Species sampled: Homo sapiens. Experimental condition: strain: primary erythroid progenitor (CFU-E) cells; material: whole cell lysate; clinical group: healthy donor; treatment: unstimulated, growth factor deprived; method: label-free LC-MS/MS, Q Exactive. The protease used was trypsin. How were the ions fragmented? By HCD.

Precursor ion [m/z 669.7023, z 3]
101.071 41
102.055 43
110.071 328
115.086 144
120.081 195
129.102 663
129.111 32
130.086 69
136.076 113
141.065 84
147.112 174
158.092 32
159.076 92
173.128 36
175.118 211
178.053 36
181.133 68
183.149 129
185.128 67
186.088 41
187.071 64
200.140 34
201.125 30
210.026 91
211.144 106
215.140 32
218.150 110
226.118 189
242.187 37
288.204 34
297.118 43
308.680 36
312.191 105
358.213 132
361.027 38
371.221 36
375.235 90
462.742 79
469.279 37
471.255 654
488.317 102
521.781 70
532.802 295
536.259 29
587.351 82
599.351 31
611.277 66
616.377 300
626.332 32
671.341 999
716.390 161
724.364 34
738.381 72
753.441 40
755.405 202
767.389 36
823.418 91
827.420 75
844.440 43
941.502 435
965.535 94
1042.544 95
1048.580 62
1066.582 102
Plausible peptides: {"LKEQGQAPITPQQ[+0.9840]GQALAK": "95%"}
Modified residues: deamidation on Q13; Elemental formula: C87H147N25O29; Theoretical neutral mass: 2006.0797 Da; Intensity explained: 44%; Cleavages seen: 9 of 18; Source protein: Rho-related GTP-binding protein RhoG (RHOG, P84095); Residues: 129-147; Protein's organism: Homo sapiens; Neutral mass: 2006.085 Da; Residues the ladder does not order: L1-K2, E3-A7, P8-I9, G14-L17
Marked peaks: 147.11: y1 +K, 218.15: y2 +A, 587.35: y6, 716.39: y7 +Q[+0.9840], 844.44: y8 +Q, 941.50: y9 +P, 471.26: y9++, 1042.54: y10 +T, 521.78: y10++, 242.19: b2 +LK, 755.41: b7, 965.54: b9 +PI, 1066.58: b10 +T, 129.10: y1-H2O, 130.09: y1-NH3, 200.14: y2-H2O, 201.13: y2-NH3, 827.42: y8-NH3, 462.74: y9-NH3++, 738.38: b7-NH3, 1048.58: b10-H2O, 312.19: internal PIT, 611.28: internal PQQ[+0.9840]GQA, 101.07: imm(Q), 102.06: imm(E)